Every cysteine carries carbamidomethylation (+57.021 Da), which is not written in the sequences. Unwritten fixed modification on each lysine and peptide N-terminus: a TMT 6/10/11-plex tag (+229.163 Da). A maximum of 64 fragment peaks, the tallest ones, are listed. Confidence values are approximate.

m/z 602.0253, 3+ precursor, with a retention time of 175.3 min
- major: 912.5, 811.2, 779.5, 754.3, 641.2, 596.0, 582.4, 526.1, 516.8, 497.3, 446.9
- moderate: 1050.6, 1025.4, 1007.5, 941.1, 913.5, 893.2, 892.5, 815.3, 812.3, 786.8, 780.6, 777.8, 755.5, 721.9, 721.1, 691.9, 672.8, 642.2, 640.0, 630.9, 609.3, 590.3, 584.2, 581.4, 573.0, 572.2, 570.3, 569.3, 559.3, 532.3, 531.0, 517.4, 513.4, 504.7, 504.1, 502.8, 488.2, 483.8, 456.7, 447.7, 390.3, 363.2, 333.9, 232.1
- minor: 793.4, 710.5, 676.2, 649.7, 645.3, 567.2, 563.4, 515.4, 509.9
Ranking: {"LLLPLLTGIDYMGR": "99%"}
Formula: C81[13C]4H143N18[15N]O21S; Error: +0.5 ppm; Matched intensity: 79%; Bonds covered: 11 of 13; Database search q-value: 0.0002; Residues whose order the peaks leave open: L1-L3
Fragment assignments: 232.1 (y2), 333.9 (b4^2), 363.2 (y3), 390.3 (b5^2), 446.9 (b6^2), 456.7 (y8^2), 497.3 (b7^2), 513.4 (y9^2), 516.8 (b8-H2O^2), 526.1 (y4 or b8^2), 569.3 (b3), 570.3 (b3 isotope), 582.4 (b9^2), 596.0 (prec-H2O^3), 609.3 (y11-H2O^2), 630.9 (b10-H2O^2), 640.0 (b10^2), 641.2 (y5), 642.2 (y5 isotope), 754.3 (y6), 755.5 (y6 isotope), 779.5 (b5), 780.6 (b5 isotope), 786.8 (b12^2), 811.2 (y7), 812.3 (y7 isotope), 815.3 (b13^2), 892.5 (b6), 912.5 (y8), 913.5 (y8 isotope), 1025.4 (y9), 1050.6 (b8)

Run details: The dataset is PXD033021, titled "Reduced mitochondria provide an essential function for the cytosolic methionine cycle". The sample originates from Paratrimastix pyriformis. Sample conditions: material: cells; tmt channels: differential centrifugation subcellular fractions (LOPIT). Enzyme used for proteolysis: trypsin. Which instrument and fragmentation? Orbitrap Fusion and CID. Fragment m/z values are accurate only to about 0.5.